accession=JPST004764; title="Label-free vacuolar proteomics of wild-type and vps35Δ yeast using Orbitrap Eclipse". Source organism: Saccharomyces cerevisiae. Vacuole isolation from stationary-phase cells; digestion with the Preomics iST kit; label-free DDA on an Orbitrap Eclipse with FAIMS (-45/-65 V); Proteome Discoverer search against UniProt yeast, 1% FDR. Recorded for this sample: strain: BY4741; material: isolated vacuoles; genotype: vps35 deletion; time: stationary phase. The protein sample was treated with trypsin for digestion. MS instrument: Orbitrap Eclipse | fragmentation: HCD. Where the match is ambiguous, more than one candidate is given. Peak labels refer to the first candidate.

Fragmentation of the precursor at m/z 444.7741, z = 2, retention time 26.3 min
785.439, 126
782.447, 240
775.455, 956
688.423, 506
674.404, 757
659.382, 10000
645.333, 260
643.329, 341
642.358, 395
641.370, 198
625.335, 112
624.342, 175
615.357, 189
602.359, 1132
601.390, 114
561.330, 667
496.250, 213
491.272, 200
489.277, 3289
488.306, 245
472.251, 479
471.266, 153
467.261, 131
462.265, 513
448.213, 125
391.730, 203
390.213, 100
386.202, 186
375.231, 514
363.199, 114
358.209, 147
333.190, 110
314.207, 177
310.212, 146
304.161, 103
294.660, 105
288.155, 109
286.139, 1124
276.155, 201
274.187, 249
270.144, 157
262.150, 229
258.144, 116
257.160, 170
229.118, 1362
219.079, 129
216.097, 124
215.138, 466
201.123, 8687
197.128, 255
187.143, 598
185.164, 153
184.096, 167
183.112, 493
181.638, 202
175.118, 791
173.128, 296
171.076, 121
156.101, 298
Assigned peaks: b2 = 201.123 | y7 = 775.455 | y6 = 688.423 | b2-H2O = 183.112 | a2 = 173.128 | y4 = 488.306 | y2 = 276.155 | SLL internal = 314.207 | b3-H2O = 270.144 | y2-H2O = 258.144 | y5 = 601.390 | b3 = 288.155
Assignment: LSSLLVEK
Confidence in the match: high, 99%
PTMs: none; Chemical formula: C40H73N9O13; Precursor mass error: +1.0 ppm; Bond coverage: 5 of 7; Protein match: Nucleoporin NUP133 (NUP133, P36161); Residues: 929-936; Taxon: Saccharomyces cerevisiae; Measured neutral mass: 887.534 Da; Order not fixed by the main ion series: L5-V6, E7-K8